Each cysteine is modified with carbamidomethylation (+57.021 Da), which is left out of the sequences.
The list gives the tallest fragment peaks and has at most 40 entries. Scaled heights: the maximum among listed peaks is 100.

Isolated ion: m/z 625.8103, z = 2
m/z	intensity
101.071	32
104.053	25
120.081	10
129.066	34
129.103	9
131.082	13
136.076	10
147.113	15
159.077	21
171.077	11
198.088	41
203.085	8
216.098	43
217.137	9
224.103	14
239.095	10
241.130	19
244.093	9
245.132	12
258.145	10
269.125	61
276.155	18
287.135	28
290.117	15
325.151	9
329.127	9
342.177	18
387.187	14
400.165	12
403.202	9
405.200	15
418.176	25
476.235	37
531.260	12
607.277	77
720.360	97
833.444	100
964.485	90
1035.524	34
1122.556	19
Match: GASAMLIMAEEK (confident, 99%)
Mods: none
Formula: C52H91N13O18S2
Monoisotopic mass: 1249.6046 Da
Precursor error: +1.1 ppm
Protein match: Trifunctional enzyme subunit beta, mitochondrial (HADHB, P55084)
Species: Homo sapiens
Stretches of unproven order: G1-A2
Annotated peaks:
147.113	y1
276.155	y2
405.200	y3
476.235	y4
607.277	y5
720.360	y6
833.444	y7
964.485	y8
1035.524	y9
1122.556	y10
129.066	b2
216.098	b3
287.135	b4
418.176	b5
531.260	b6
129.103	y1-H2O
258.145	y2-H2O
387.187	y3-H2O
198.088	b3-H2O
269.125	b4-H2O
400.165	b5-H2O
101.071	a2
131.082	AS-CO internal
159.077	AS internal
203.085	AM internal
217.137	ML-CO internal
245.132	ML internal
290.117	SAM internal
403.202	SAML internal
104.053	immonium M

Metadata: Sample origin: Homo sapiens. The spectra were recorded with HCD fragmentation.